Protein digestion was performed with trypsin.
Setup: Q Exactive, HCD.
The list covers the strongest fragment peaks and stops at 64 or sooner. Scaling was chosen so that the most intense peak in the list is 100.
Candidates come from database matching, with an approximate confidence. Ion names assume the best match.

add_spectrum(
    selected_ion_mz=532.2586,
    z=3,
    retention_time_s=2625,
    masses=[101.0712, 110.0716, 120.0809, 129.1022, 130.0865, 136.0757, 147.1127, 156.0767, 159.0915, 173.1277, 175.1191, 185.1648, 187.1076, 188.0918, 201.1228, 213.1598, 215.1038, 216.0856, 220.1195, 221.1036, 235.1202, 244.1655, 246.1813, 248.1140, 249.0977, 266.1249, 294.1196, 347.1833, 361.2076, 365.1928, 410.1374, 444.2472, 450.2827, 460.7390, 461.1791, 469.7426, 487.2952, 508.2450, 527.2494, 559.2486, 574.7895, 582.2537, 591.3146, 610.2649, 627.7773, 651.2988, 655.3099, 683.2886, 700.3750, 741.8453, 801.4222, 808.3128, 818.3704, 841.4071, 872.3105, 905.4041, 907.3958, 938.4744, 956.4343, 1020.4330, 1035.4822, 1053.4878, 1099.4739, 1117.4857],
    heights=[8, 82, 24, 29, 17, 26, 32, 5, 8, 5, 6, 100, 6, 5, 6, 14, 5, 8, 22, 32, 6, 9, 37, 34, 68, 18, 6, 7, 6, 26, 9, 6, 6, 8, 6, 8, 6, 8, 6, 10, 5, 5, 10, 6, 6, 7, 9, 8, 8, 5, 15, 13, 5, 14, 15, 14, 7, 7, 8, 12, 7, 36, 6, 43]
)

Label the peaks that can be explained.
101.07 immonium Q, 110.07 immonium H, 120.08 immonium F, 129.10 y1-H2O, 130.09 y1-NH3, 136.08 immonium Y, 147.11 y1, 185.16 a2, 187.11 internal DV-CO, 213.16 b2, 215.10 internal DV, 235.12 internal HP, 246.18 y2, 266.12 internal QH, 361.21 y3, 365.19 internal VQH, 410.14 internal FM(ox)D, 444.25 y4-CH4SO, 508.25 y4, 527.25 y9-CH4SO(2+), 559.25 y9(2+), 591.31 y5-CH4SO, 627.78 y10(2+), 655.31 y5, 683.29 y11-NH3(2+), 818.37 y6, 841.41 y7-CH4SO, 905.40 y7, 956.43 y8-CH4SO, 1020.43 y8, 1053.49 y9-CH4SO, 1099.47 y9-H2O, 1117.49 y9

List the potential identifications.
- LVQHPN(deam)SYFM(ox)DVK (confidence 99%)

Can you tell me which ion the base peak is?
At m/z 185.1648: a2, corresponding to the first 2 residues (LV), charge 1+, minus CO.

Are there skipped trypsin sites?
No.

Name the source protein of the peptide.
40S ribosomal protein S27 (RpS27, Q9VBU9), residues 24 to 36.

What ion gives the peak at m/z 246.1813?
The identity of the m/z 246.1813 peak is y2: the last 2 residues (VK), charge 1+.